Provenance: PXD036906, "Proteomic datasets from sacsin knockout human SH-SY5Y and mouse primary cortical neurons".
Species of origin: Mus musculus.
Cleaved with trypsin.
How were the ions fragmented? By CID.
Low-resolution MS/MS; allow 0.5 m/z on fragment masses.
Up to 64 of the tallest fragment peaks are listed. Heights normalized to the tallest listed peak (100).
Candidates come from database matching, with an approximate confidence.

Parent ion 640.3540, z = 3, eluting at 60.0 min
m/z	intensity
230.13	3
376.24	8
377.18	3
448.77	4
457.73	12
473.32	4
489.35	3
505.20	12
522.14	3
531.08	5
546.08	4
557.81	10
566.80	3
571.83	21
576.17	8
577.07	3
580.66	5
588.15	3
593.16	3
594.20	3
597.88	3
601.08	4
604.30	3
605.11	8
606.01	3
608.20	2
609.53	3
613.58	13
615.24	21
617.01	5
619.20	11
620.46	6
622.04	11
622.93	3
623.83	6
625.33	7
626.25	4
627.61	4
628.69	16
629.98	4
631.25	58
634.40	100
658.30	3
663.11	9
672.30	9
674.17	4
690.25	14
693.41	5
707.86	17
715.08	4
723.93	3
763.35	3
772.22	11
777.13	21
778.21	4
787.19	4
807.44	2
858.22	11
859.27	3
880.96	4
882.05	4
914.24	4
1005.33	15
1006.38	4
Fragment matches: 634.40 -> p-H2O+++; 615.24 -> b9++; 777.13 -> y5; 571.83 -> b8++; 707.86 -> b11++; 1005.33 -> b7; 690.25 -> y4; 457.73 -> y6++; 505.20 -> y2; 858.22 -> b6; 772.22 -> b12++; 557.81 -> y8-H2O++; 663.11 -> b10-H2O++; 672.30 -> b10++ or y4-H2O; 376.24 -> y1; 576.17 -> y3; 531.08 -> y7++; 674.17 -> b4; 787.19 -> b5; 778.21 -> y5 iso1; 914.24 -> y6; 1006.38 -> b7 iso1; 566.80 -> y8++; 859.27 -> b6 iso1; 577.07 -> y3 iso1; 377.18 -> y1 iso1
Proposed peptide: [TMT6plex]-LEMAIAFHSNAEK[TMT6plex], 99%
PTMs: a TMT 6/10/11-plex tag on the N-terminus and a TMT 6/10/11-plex tag on K13
Chemical formula: C80[13C]8H141N19[15N]2O24S
Error: +0.7 ppm
Intensity explained: 59%
Bond coverage: 9 of 12
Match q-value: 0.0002
Protein: SEC14 domain and spectrin repeat-containing protein 1 (Sestd1, Q80UK0)
Order not fixed by the main ion series: L1-A4